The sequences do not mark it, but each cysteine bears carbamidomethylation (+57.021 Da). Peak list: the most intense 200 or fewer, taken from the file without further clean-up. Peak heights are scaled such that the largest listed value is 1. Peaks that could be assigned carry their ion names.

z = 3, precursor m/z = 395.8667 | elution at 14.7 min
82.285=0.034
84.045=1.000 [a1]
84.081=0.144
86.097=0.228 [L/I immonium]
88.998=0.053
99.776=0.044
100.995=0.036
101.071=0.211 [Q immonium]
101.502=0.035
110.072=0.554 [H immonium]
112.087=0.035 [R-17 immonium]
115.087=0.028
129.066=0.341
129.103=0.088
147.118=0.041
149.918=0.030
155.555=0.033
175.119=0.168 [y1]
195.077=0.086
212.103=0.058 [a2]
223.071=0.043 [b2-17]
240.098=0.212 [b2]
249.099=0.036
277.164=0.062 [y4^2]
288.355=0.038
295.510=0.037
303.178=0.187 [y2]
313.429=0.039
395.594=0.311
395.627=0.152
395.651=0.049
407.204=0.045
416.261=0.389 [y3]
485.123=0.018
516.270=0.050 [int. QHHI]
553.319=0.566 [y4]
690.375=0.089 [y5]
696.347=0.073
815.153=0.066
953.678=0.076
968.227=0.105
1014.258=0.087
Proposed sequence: (pyro)-QQQQHHIQR - 0.99
Mods: cyclisation to pyroglutamate on the N-terminus; Molecular formula: C49H76N20O15; Calculated mass: 1184.5799 Da; Mass error: -1.4 ppm; Backbone bonds with an ion: 6 of 8; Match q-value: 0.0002; From protein: Anion exchange protein (G4VMR3); Protein positions: 1373-1381; Protein's organism: Schistosoma mansoni; Observed mass: 1184.578 Da

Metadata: The analysed material came from Schistosoma mansoni. Conditions of this sample: material: esophageal fragment; time: adult, 45 days after mouse infection. The proteins had been digested by trypsin.